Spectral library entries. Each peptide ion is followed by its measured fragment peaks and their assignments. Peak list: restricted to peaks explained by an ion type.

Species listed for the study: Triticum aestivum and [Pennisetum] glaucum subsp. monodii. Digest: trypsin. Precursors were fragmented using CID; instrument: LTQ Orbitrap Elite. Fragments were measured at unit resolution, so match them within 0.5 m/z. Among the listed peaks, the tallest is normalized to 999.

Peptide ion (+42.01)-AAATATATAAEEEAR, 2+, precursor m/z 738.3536
246.3 (105) (y2)
256.1 (100) (b3)
357.2 (161) (b4)
375.2 (100) (y3)
410.1 (355) (b5-H2O)
428.3 (184) (b5)
504.2 (428) (y4)
511.2 (276) (b6-H2O)
529.2 (199) (b6)
560.4 (109) (y11++)
582.3 (541) (b7-H2O)
600.2 (96) (b7)
633.2 (460) (y5)
634.3 (85) (y5 iso1)
701.4 (591) (b8)
702.5 (297) (b8 iso1)
704.4 (999) (y6)
754.4 (631) (b9-H2O)
775.4 (933) (y7)
776.4 (110) (y7 iso1)
876.4 (855) (y8)
972.5 (315) (b11)
1048.6 (165) (y10)
1101.5 (270) (b12)
1119.6 (139) (y11)
1230.5 (194) (b13)
1301.7 (211) (b14)
Conf.: 0.99